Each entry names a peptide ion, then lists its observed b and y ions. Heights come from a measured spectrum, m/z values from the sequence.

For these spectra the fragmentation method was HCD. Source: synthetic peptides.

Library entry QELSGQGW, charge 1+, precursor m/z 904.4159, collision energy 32
205.097 [331] = y1 | 258.108 [999] = b2 | 262.119 [348] = y2 | 371.193 [669] = b3 | 390.177 [156] = y3 |
447.199 [92] = y4 | 458.225 [170] = b4 | 515.246 [255] = b5 | 534.231 [212] = y5 | 643.305 [102] = b6 |
647.315 [167] = y6 | 700.326 [142] = b7

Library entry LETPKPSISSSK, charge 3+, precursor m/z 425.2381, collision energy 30
147.113 [562] = y1 | 234.145 [73] = y2 | 243.134 [410] = b2 | 321.177 [89] = y3 | 353.193 [104] = y7(2+) |
408.209 [105] = y4 | 417.240 [212] = y8(2+) | 465.766 [415] = y9(2+) | 516.290 [999] = y10(2+) | 521.293 [107] = y5 |
580.812 [376] = y11(2+) | 608.325 [103] = y6 | 705.378 [738] = y7 | 930.525 [74] = y9

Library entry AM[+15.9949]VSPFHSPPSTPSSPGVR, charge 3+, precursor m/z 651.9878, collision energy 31
175.119 [163] = y1 | 219.080 [578] = b2 | 258.150 [23] = y5(2+) | 318.148 [143] = b3 | 350.193 [371] = y7(2+) |
400.717 [42] = y8(2+) | 405.180 [95] = b4 | 428.262 [161] = y4 | 437.200 [20] = b8(2+) | 492.759 [71] = y10(2+) |
515.294 [126] = y5 | 534.253 [32] = b10(2+) | 541.285 [495] = y11(2+) | 584.801 [21] = y12(2+) | 602.326 [282] = y6 |
649.301 [29] = b6 | 653.331 [89] = y13(2+) | 699.378 [999] = y7 | 775.392 [189] = y15(2+) | 800.426 [118] = y8 |
818.908 [154] = y16(2+) | 868.442 [193] = y17(2+) | 873.392 [108] = b8 | 887.458 [123] = y9 | 984.511 [275] = y10 |
1081.564 [521] = y11 | 1154.530 [25] = b11 | 1168.596 [161] = y12 | 1255.578 [32] = b12

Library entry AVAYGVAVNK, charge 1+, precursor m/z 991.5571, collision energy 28
261.156 [270] = y2 | 360.224 [216] = y3 | 431.261 [654] = y4 | 561.303 [515] = b6 | 587.351 [465] = y6 |
632.340 [999] = b7 | 750.414 [256] = y7 | 821.452 [358] = y8

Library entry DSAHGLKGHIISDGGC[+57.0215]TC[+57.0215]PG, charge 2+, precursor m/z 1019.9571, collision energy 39
173.092 [999] = y2 | 203.066 [103] = b2 | 333.123 [186] = y3 | 411.162 [279] = b4 | 468.184 [493] = b5 |
508.767 [154] = b10(2+) | 565.309 [103] = b11(2+) | 581.268 [250] = b6 | 666.339 [81] = b13(2+) | 709.363 [105] = b7 |
766.384 [112] = b8 | 903.443 [201] = b9 | 1016.527 [197] = b10 | 1129.611 [94] = b11

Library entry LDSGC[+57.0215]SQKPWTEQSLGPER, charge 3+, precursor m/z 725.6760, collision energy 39
175.119 [999] = y1 | 229.118 [412] = b2 | 401.214 [175] = y3 | 458.230 [493] = y8(2+) | 458.236 [493] = y4 |
571.320 [247] = y5 | 658.352 [512] = y6 | 786.410 [298] = y7 | 915.453 [279] = y8 | 1016.501 [256] = y9 |
1202.580 [197] = y10 | 1299.633 [865] = y11

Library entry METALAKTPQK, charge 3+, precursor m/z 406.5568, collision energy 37
147.113 [211] = y1 | 186.616 [22] = y3(2+) | 237.140 [7] = y4(2+) | 261.090 [127] = b2 | 275.171 [103] = y2 |
301.187 [71] = y5(2+) | 336.706 [27] = y6(2+) | 362.138 [49] = b3 | 372.224 [999] = y3 | 393.248 [53] = y7(2+) |
428.766 [32] = y8(2+) | 433.175 [15] = b4 | 473.272 [310] = y4 | 601.367 [127] = y5 | 672.404 [321] = y6 |
785.488 [134] = y7 | 856.525 [45] = y8

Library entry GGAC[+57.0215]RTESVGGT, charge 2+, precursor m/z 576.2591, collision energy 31
115.050 [30] = b2 | 120.066 [282] = y1 | 177.087 [193] = y2 | 186.087 [20] = b3 | 234.108 [59] = y3 |
333.177 [62] = y4 | 346.118 [9] = b4 | 366.658 [16] = b7(2+) | 410.174 [64] = b8(2+) | 420.209 [29] = y5 |
459.709 [29] = b9(2+) | 488.219 [44] = b10(2+) | 502.219 [74] = b5 | 516.730 [33] = b11(2+) | 519.238 [9] = y10(2+) |
549.251 [20] = y6 | 603.267 [48] = b6 | 650.299 [3] = y7 | 732.309 [270] = b7 | 806.400 [40] = y8 |
819.341 [378] = b8 | 918.410 [999] = b9 | 966.431 [47] = y9 | 975.431 [513] = b10 | 1032.453 [194] = b11 |
1037.468 [8] = y10

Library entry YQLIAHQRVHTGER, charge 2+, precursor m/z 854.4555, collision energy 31
175.119 [17] = y1 | 292.129 [13] = b2 | 405.213 [8] = b3 | 462.231 [4] = y4 | 560.292 [4] = y9(2+) |
595.810 [3] = y10(2+) | 599.290 [2] = y5 | 652.353 [2] = y11(2+) | 698.358 [4] = y6 | 767.400 [3] = b13(2+) |
854.452 [999] = b7 | 854.459 [999] = y7 | 1010.553 [2] = b8 | 1246.680 [3] = b10 | 1533.792 [11] = b13

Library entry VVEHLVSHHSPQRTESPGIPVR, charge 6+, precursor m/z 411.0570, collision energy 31
175.119 [270] = y1 | 186.124 [421] = y3(2+) | 199.144 [91] = b2 | 274.187 [283] = y2 | 328.187 [9] = b3 |
371.240 [999] = y3 | 465.246 [49] = b4 | 519.778 [48] = b9(2+) | 556.315 [8] = y10(2+) | 563.294 [71] = b10(2+) |
566.633 [14] = y15(3+) | 578.330 [51] = b5 | 579.632 [123] = b15(3+) | 608.643 [397] = b16(3+) | 660.001 [21] = b18(3+) |
666.361 [21] = y18(3+) | 677.398 [23] = b6 | 764.430 [22] = b7 | 868.945 [28] = b15(2+) | 901.489 [27] = b8 |
912.461 [17] = b16(2+)

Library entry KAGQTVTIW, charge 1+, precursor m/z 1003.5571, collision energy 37
257.161 [651] = b3 | 486.267 [790] = b5 | 585.336 [999] = b6 | 686.383 [665] = b7

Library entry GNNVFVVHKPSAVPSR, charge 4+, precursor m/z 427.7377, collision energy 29
172.072 [210] = b2 | 175.119 [140] = y1 | 180.106 [204] = y3(2+) | 262.151 [65] = y2 | 286.115 [30] = b3 |
357.201 [76] = y7(2+) | 359.204 [999] = y3 | 359.877 [35] = y10(3+) | 385.183 [23] = b4 | 392.900 [44] = y11(3+) |
421.248 [90] = y8(2+) | 441.923 [89] = y12(3+) | 458.272 [43] = y4 | 474.945 [42] = y13(3+) | 489.778 [148] = y9(2+) |
512.960 [64] = y14(3+) | 529.309 [42] = y5 | 539.312 [226] = y10(2+) | 588.846 [206] = y11(2+) | 590.317 [28] = b11(2+) |
616.341 [56] = y6 | 625.836 [72] = b12(2+) | 662.380 [312] = y12(2+) | 713.394 [446] = y7 | 841.489 [78] = y8

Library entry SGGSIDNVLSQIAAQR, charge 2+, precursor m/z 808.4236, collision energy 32
145.061 [42] = b2 | 175.119 [216] = y1 | 202.082 [48] = b3 | 289.114 [145] = b4 | 303.178 [119] = y2 |
374.215 [249] = y3 | 445.252 [352] = y4 | 517.225 [71] = b6 | 558.336 [175] = y5 | 631.268 [25] = b7 |
686.394 [152] = y6 | 730.337 [149] = b8 | 773.426 [722] = y7 | 886.510 [999] = y8 | 985.579 [223] = y9 |
1099.622 [247] = y10 | 1214.649 [480] = y11 | 1327.733 [59] = y12

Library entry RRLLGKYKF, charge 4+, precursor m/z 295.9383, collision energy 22
157.108 [94] = b2(2+) | 166.086 [187] = y1 | 213.650 [112] = b3(2+) | 229.126 [136] = y3(2+) | 242.170 [146] = b6(3+) |
270.192 [95] = b4(2+) | 294.181 [212] = y2 | 296.524 [167] = b7(3+) | 298.703 [999] = b5(2+) | 339.222 [729] = b8(3+) |
362.751 [461] = b6(2+) | 444.282 [160] = b7(2+) | 457.245 [247] = y3